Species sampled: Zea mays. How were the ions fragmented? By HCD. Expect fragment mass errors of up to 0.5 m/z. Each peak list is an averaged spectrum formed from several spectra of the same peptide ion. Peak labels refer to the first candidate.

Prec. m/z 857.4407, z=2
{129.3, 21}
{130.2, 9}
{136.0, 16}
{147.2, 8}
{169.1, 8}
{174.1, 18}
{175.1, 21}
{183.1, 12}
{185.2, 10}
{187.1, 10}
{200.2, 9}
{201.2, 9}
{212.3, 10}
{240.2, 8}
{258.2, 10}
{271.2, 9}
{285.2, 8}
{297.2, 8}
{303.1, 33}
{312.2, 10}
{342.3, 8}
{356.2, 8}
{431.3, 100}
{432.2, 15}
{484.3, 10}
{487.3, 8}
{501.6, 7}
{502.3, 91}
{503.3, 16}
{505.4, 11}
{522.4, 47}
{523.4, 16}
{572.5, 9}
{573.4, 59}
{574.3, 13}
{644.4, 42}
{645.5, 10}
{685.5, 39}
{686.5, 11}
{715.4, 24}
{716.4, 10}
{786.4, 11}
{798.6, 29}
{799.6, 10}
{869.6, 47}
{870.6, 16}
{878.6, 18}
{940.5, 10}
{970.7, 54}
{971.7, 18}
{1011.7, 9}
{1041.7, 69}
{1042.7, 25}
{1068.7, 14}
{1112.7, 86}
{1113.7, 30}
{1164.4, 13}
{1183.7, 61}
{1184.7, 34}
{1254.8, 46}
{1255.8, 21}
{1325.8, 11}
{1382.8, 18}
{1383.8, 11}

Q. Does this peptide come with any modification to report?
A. No modification to report.

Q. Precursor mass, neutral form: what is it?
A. (m/z − 1.00728) × 2 = 1712.867 Da.

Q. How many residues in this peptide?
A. Residue count: 17.

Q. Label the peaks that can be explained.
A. Y immonium = 136.0, y1 = 175.1, y2 = 312.2, y4-NH3 = 505.4, y4 = 522.4, y4 M+1 = 523.4, y5 = 685.5, y5 M+1 = 686.5, y6 = 798.6, y6 M+1 = 799.6, y7 = 869.6, y7 M+1 = 870.6, y8 = 970.7, y8 M+1 = 971.7, y9 = 1041.7, y9 M+1 = 1042.7, y10 = 1112.7, y10 M+1 = 1113.7, y11 = 1183.7, y11 M+1 = 1184.7, y12 = 1254.8, y12 M+1 = 1255.8, y13 = 1325.8, y14 = 1382.8, y14 M+1 = 1383.8

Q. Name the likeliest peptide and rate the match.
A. MEAGAAAAATAIYPLHR (prob. 99%)

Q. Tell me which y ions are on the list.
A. y1, y2, y4, y5, y6, y7, y8, y9, y10, y11, y12, y13 and y14.

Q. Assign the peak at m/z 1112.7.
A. The peak at m/z 1112.7 is the ion y10, which here means the last 10 residues (AATAIYPLHR), charge 1+.